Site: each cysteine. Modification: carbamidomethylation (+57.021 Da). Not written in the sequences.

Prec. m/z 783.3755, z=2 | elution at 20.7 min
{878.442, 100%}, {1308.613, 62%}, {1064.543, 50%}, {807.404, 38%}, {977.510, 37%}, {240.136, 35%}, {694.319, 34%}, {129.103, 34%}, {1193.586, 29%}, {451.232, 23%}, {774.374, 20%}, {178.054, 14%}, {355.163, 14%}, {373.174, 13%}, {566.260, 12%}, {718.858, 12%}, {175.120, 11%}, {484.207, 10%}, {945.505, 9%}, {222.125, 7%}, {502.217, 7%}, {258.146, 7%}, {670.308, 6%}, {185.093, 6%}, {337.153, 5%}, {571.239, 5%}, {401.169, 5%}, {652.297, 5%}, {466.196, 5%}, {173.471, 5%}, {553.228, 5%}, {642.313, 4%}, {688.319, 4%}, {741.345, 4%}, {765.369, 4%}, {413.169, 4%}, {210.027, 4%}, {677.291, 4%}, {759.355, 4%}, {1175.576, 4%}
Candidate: EKDESVAIQDFER, probability 99%
Modified residues: none | Molecular formula: C66H104N18O26 | Calculated mass: 1564.7369 Da | Precursor error: -0.3 ppm | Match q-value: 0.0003 | Organism: Kuenenia stuttgartiensis | Residues whose order the peaks leave open: F11-E12
Interpreted peaks: 878.442 y7, 1308.613 y11, 1064.543 y9, 807.404 y6, 977.510 y8, 240.136 b2-18, 694.319 y5, 1193.586 y10, 451.232 y3, 774.374 prec-18(2+), 355.163 b3-18, 373.174 b3, 566.260 y4, 718.858 y12(2+), 175.120 y1, 484.207 b4-18, 502.217 b4, 258.146 b2, 670.308 b6-18, 571.239 b5-18, 688.319 b6, 741.345 b7-18, 677.291 y5-17, 759.355 b7, 1175.576 y10-18

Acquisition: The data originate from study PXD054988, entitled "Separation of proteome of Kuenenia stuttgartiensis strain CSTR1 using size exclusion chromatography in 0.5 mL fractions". Species of origin: Candidatus Kuenenia stuttgartensis. Sample details: run type: fraction series; strain: CSTR1; material: cell extract; extract: size exclusion fraction F3 (0.5 mL); fraction: F3. Protein digestion was performed with trypsin. Instrument and fragmentation method: Orbitrap Fusion, HCD.